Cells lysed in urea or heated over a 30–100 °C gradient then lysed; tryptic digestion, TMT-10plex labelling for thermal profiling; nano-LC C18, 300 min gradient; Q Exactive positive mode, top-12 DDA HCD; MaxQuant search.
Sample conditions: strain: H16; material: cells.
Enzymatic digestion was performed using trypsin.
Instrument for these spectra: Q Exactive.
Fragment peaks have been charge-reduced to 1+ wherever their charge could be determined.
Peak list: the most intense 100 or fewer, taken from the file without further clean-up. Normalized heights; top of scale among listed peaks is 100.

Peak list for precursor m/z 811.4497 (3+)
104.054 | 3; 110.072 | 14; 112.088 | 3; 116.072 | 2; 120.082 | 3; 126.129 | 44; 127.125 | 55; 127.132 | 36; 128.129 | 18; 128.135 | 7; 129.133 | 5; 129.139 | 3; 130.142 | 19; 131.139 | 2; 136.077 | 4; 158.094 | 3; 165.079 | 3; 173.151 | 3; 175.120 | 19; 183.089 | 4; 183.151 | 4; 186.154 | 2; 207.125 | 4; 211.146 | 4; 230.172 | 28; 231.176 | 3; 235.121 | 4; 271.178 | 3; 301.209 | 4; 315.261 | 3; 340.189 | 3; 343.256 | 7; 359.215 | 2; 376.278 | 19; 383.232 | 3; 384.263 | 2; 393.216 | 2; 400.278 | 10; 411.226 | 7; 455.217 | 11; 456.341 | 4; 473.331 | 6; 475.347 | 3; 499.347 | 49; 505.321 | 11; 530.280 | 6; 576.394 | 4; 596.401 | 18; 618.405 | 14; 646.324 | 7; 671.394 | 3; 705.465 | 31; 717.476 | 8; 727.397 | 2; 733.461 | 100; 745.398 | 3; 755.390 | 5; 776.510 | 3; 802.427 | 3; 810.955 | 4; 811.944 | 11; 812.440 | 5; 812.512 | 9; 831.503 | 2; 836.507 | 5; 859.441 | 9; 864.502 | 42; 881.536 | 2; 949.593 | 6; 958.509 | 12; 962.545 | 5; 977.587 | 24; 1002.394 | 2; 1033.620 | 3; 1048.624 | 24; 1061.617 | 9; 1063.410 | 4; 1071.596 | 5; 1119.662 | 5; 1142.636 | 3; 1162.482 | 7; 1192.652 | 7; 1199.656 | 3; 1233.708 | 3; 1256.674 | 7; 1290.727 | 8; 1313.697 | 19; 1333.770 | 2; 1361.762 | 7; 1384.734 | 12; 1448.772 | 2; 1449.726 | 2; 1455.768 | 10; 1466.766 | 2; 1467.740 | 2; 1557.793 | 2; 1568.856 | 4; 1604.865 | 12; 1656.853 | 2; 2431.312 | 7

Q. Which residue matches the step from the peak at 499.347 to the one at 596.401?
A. Observed difference: 97.054. Matching residue: proline (P). Residue mass: 97.053.

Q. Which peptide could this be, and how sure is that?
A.
* [TMT6plex]-AVVPHMLAAGGGAIVNVGANSAAR (confidence 0.99)

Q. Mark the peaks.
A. 733.461 b5, 127.125 reporter, 499.347 b3, 126.129 reporter, 864.502 b6, 127.132 reporter, 705.465 a5, 230.172 intact tag, 1048.624 b8, 977.587 b7, 175.120 y1, 1313.697 y15, 130.142 reporter, 596.401 b4, 128.129 reporter, 110.072 imm. H, 958.509 y10, 1384.734 y16, 1455.768 y17, 400.278 b2, 859.441 y9, 1290.727 b12, 128.135 reporter, 1361.762 b13, 1256.674 y14, 646.324 y7, 949.593 a7, 1119.662 b9, 836.507 a6, 129.133 reporter, 1071.596 y11, 1568.856 y18, 207.125 internal-PH-CO, 301.209 b1, 235.121 internal-PH, 745.398 y8, 1199.656 y13, 104.054 imm. M, 158.094 y1-NH3, 1233.708 b11, 112.088 imm. R-NH3, 231.176 intact tag+i, 1142.636 y12, 129.139 reporter, 131.139 reporter, 1333.770 a13

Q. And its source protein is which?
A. 3-Oxoacyl-[acyl-carrier protein] reductase (H16_B2496, Q0JY96), residues 117 to 140.

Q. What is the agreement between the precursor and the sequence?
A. The m/z should be 811.4513 in theory, so the error is -2.0 ppm.

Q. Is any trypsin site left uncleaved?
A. Zero.